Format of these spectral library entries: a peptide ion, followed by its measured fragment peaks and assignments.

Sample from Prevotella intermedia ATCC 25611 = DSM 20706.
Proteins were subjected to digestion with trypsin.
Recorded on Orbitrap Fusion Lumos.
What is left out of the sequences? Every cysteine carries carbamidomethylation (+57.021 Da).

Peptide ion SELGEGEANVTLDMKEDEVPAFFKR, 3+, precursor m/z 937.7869
120.080 25 immonium F
129.102 41
147.113 15
169.097 10 internal PA
171.113 9 internal LG
175.119 17 y1
187.071 16 internal GE
189.087 42 a2
217.082 89 b2
260.143 8 internal MK
294.181 32
300.155 9 internal ELG
316.166 13 internal PAF
330.166 24 b3
441.250 17
486.267 9
571.776 15
601.283 13
609.340 73
622.300 9
670.831 9
672.331 20
708.409 10
729.353 8
732.324 9
749.385 9
765.441 100 y6
858.396 33
864.510 18 y7
913.462 22 y15++
929.432 28
932.120 10 p-NH3+++
952.478 14
962.995 9 y16++
987.958 10
993.553 23 y8
1020.016 16 y17++
1043.475 53
1052.479 11
1055.536 27 y18++
1061.484 12
1081.520 30
1102.014 10
1108.579 20 y9
1114.549 17
1120.056 9 y19++
1142.544 29
1148.568 43 y20++
1209.614 14
1213.090 11 y21++
1225.581 9
1233.094 9 y22-NH3++
1237.621 33 y10
1241.599 44 y22++
1298.140 12 y23++
1356.674 14
1365.715 15 y11
1455.681 16
1471.702 38
1496.756 22 y12
1602.742 16
1611.783 18 y13
1724.866 10 y14
1825.912 15 y15
Estimated confidence: 99%

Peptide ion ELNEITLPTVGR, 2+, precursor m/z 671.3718
102.055 3 a1
120.080 2
129.102 1
136.075 2
175.119 5 y1
197.128 10
215.139 24 a2
216.098 5 internal NE-CO
225.123 9 b2-H2O
226.082 7 internal NE-H2O
228.134 2 internal LN
232.140 7 y2
243.133 9 b2
244.092 28 internal NE
245.076 1
272.172 1
280.166 1
294.145 2
311.171 2
312.155 1
326.171 2
329.182 2 a3
331.209 2 y3
339.166 27 b3-H2O
340.150 3 b3-NH3
357.176 19 b3
385.171 2
422.204 1
423.187 3
425.240 3
432.256 2 y4
440.213 6
441.196 1
451.182 6
458.224 5 a4
468.208 15 b4-H2O
469.276 2
486.219 13 b4
511.298 2 y5-H2O
512.282 6 y5-NH3
518.260 3
529.309 68 y5
536.272 3
553.297 2
554.283 3
564.268 1
569.256 1
571.309 2 a5
599.303 2 b5
642.393 24 y6
664.329 3
665.322 3
682.339 4 b6-H2O
699.413 3
700.350 1 b6
725.429 2 y7-H2O
743.440 100 y7
856.523 34 y8
967.554 1 y9-H2O
968.558 1 y9-H2O 13C
985.565 12 y9
1082.585 2 y10-NH3
1099.608 14 y10
1223.655 1
Estimated confidence: 99%

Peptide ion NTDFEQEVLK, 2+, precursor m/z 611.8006
86.096 12 immonium L/I
87.055 10 a1
88.039 10 immonium D
120.080 19 immonium F
129.065 7
129.102 14 y1-H2O
130.086 11 y1-NH3
136.075 7
143.081 28
147.112 35 y1
171.076 34
185.128 10
187.107 22
188.103 53 a2
198.087 11 b2-H2O
199.071 13 b2-NH3
215.102 9
216.098 64 b2
217.082 7 internal TD
226.118 6
242.113 7
242.186 7 y2-H2O
249.090 10
253.046 6
258.109 8 internal EQ
260.197 27 y2
313.114 10 b3-H2O
314.098 12 b3-NH3
319.172 11
331.124 11 b3
357.176 8 internal QEV
359.265 15 y3
374.134 6
432.257 8
468.210 6
488.308 14 y4
496.247 11
505.252 9
534.219 7 internal FEQE
545.340 14
580.285 19
594.285 6
598.356 6 y5-H2O
599.341 6 y5-NH3
602.797 8 p-H2O++
603.294 15
616.366 33 y5
633.287 10
648.371 15
649.246 17
660.367 17
727.396 12 y6-H2O
745.408 52 y6
748.312 11
761.414 38
841.416 10
892.477 65 y7
908.454 11
945.500 12
996.514 6
1007.503 100 y8
1036.542 6
1108.553 10 y9
1118.535 27
Estimated confidence: 99%

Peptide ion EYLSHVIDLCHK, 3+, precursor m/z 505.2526
102.055 6 a1
110.071 34 immonium H
120.080 7
129.102 8 y1-H2O
130.086 5 y1-NH3
133.043 5 immonium C(cam)
136.075 55 immonium Y
147.113 10 y1
156.077 5
197.103 9 internal SH-CO
201.123 7 internal LS
202.086 9
208.071 6
209.139 10 internal HV-CO
225.098 61 internal SH
237.135 13 internal HV
247.107 100
249.160 5
265.118 41 a2
266.161 13 y2-H2O
275.102 11 b2-H2O
279.147 20 y4++
284.172 28 y2
293.113 7 b2
296.171 6
298.097 11 internal CH
320.172 14 internal LSH-H2O
324.167 35 internal SHV
336.661 6 y5++
338.182 26 internal LSH
388.187 6 b3-H2O
407.885 11 y10+++
409.256 18
437.251 15 internal LSHV
444.202 30 y3
465.246 5 internal HVID
499.250 7 p-H2O+++
499.585 8 p-H2O+++ 13C
502.259 7 y8-H2O++
511.266 54 y8++
539.274 5 y4-H2O
545.778 11 y9-H2O++
552.278 12
554.782 89 y9++
557.287 33 y4
584.283 9
594.266 7
602.317 6 y10-H2O++
611.324 49 y10++
612.277 29 b5-H2O
639.291 8
654.302 7 y5-H2O
657.303 5
665.362 11
672.313 69 y5
683.351 5
692.855 6 y11++
711.346 27 b6-H2O
738.362 6
767.386 8 y6-H2O
785.397 69 y6
866.455 8 y7-H2O
884.465 68 y7
939.460 18 b8-H2O
Estimated confidence: 99%

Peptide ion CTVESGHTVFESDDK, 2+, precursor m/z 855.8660
128.840 7
129.102 37 y1-H2O
130.086 20 y1-NH3
133.042 15 a1
147.112 35 y1
171.076 33
189.069 16
202.552 7
217.063 7
233.412 7
234.090 45 a2
244.074 66 b2-H2O
244.129 10 y2-H2O
262.085 85 b2
262.139 88 y2
317.127 12
333.159 11 a3
343.143 73 b3-H2O
361.154 36 b3
377.167 18 y3
423.656 8
446.188 11 y4-H2O
464.198 55 y4
467.761 8
472.181 7 b4-H2O
490.197 19 b4
539.245 9 y9++
547.905 8
575.235 9 y5-H2O
593.238 20 y5
602.263 13 y11-H2O++
611.278 23 y11++
629.307 10
666.786 17 y12-H2O++
675.792 17 y12++
725.326 28 y13++
730.342 10
735.267 8
740.309 84 y6
743.312 25 a7
754.283 9
758.347 16
771.308 29 b7
775.853 10 y14++
839.378 32 y7
846.862 34 p-H2O++
869.379 10
872.354 21 b8
940.425 52 y8
953.413 23 b9-H2O
971.422 35 b9
1077.487 29 y9
1117.488 11 y10-NH3
1118.488 13 b10
1134.504 66 y10
1203.524 20 y11-H2O
1221.537 100 y11
1247.529 16 b11
1317.884 9
1332.575 26 y12-H2O
1350.577 82 y12
1431.630 12 y13-H2O
1449.636 49 y13
1564.616 10 b14
Estimated confidence: 99%